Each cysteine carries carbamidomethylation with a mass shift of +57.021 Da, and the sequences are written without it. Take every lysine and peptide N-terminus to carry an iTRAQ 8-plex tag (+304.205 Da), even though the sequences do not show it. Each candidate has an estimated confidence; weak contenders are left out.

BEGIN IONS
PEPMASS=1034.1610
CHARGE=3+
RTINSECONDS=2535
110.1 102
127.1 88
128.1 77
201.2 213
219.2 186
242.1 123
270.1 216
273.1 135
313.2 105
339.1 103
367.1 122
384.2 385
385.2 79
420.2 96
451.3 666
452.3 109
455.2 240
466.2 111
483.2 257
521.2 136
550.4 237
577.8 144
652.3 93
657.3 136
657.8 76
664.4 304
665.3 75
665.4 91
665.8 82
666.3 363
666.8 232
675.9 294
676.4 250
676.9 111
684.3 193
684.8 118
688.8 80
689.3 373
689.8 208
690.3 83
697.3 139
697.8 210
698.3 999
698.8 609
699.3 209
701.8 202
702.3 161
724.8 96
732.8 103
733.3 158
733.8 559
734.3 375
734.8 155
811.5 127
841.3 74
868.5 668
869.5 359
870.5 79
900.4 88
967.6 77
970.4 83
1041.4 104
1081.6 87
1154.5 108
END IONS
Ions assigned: none made
What it could be: not identified

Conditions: Sample species: Rattus rattus. Sample details: material: INS-1E insulinoma cells; strain: INS-1E. Peptides were produced with trypsin as the protease. Spectra were recorded on LTQ Orbitrap Velos using HCD fragmentation. Fragment m/z values are accurate only to about 0.5.